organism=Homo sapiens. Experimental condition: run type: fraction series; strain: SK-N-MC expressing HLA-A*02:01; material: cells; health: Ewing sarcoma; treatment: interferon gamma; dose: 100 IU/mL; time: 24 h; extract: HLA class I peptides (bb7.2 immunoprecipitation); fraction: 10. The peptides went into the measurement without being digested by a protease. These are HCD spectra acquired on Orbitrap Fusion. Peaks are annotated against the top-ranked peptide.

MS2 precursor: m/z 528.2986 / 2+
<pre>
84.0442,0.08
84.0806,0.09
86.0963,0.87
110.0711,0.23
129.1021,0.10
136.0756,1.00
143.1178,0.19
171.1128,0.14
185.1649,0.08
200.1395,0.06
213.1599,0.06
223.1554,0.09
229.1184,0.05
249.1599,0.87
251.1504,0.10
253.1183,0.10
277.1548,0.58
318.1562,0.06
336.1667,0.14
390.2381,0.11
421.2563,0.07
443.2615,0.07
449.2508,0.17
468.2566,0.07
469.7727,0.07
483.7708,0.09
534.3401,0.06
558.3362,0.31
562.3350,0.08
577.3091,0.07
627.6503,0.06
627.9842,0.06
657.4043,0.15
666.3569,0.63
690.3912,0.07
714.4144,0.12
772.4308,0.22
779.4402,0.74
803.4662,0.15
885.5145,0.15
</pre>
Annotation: 84.0442 [immonium Q-NH3], 86.0963 [immonium L/I], 110.0711 [immonium H], 136.0756 [immonium Y], 223.1554 [internal HI-CO], 249.1599 [a_2], 251.1504 [internal HI], 277.1548 [b_2], 318.1562 [internal PTH-H2O], 336.1667 [internal PTH], 390.2381 [b_3], 449.2508 [internal LPTH], 468.2566 [y_4], 483.7708 [b_8++], 577.3091 [internal PTHIQ], 666.3569 [y_6], 779.4402 [y_7]
Candidate sequences: {"YILPTHIQA": "99%"}
Calculated monoisotopic mass: 1054.5811 Da
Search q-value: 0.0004
Order taken from the database: Y1-I2, P4-T5, H6-Q8